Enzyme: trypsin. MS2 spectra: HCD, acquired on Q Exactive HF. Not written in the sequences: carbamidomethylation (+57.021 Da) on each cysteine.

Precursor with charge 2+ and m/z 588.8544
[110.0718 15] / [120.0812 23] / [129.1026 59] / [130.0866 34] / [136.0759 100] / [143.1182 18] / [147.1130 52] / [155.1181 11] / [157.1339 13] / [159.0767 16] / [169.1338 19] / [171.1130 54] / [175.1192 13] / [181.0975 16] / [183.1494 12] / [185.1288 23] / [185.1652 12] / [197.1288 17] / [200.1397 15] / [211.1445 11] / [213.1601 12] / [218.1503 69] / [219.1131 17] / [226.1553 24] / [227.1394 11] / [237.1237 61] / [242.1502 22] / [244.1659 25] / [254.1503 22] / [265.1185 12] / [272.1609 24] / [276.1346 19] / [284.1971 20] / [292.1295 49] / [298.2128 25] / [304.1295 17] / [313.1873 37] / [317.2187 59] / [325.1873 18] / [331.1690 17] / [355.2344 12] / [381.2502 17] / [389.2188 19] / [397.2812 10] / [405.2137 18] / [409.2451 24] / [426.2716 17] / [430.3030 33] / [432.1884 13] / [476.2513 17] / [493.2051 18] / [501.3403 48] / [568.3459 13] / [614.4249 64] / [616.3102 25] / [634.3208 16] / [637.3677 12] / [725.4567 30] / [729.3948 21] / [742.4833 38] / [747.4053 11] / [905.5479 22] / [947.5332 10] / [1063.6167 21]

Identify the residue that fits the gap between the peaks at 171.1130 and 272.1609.
The match is threonine (T): gap 101.0479, residue mass 101.0477.

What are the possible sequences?
1. IGTYQLAIVAK [secure]

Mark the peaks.
129.1026 [y(1)-H2O]; 130.0866 [y(1)-NH3]; 136.0759 [imm(Y)]; 143.1182 [a(2)]; 147.1130 [y(1)]; 157.1339 [internal LA-CO]; 159.0767 [internal GT]; 171.1130 [b(2)]; 185.1288 [internal LA]; 185.1652 [internal IV-CO]; 200.1397 [y(2)-H2O]; 213.1601 [internal IV]; 218.1503 [y(2)]; 237.1237 [internal TY-CO]; 242.1502 [internal QL]; 244.1659 [a(3)]; 254.1503 [b(3)-H2O]; 265.1185 [internal TY]; 272.1609 [b(3)]; 284.1971 [internal AIV]; 292.1295 [internal YQ]; 298.2128 [internal LAI]; 313.1873 [internal QLA]; 317.2187 [y(3)]; 355.2344 [internal AIVA]; 397.2812 [internal LAIV]; 405.2137 [internal YQL]; 426.2716 [internal QLAI]; 430.3030 [y(4)]; 476.2513 [internal YQLA]; 501.3403 [y(5)]; 614.4249 [y(6)]; 725.4567 [y(7)-NH3]; 729.3948 [b(7)-H2O]; 742.4833 [y(7)]; 747.4053 [b(7)]; 905.5479 [y(8)]; 1063.6167 [y(10)]

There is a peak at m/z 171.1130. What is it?
The signal at m/z 171.1130 corresponds to b(2), namely the first 2 residues (IG), charge 1+.

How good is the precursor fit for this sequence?
The error is +2.4 ppm relative to the theoretical m/z of 588.8530.